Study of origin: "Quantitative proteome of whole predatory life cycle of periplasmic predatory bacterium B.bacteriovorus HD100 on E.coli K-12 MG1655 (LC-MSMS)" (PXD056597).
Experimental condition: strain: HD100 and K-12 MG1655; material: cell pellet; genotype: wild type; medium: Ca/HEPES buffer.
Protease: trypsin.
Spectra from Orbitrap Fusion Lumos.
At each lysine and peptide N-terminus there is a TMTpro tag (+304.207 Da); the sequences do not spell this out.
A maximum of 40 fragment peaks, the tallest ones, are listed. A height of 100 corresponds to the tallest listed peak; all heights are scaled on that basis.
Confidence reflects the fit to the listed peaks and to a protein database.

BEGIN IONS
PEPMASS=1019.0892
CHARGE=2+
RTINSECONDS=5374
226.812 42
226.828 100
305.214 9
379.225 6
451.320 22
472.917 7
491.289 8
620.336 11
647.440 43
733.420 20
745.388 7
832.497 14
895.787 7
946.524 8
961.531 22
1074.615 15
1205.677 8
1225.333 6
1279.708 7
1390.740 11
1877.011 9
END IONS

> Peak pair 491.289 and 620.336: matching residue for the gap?
Delta = 129.047; match: glutamate (E) (residue mass 129.043).

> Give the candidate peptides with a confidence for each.
WELVELMGQPVK
Estimated confidence: 0.99

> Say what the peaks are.
y_3 647.440
y_1 451.320
b_5 961.531
b_3 733.420
b_6 1074.615
b_2 620.336
b_9 1390.740
tag ion 305.214
b_1 491.289

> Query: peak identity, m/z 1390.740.
The identity of the m/z 1390.740 peak is b_9: the first 9 residues (WELVELMGQ), charge 1+.

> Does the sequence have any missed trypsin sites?
No site was missed.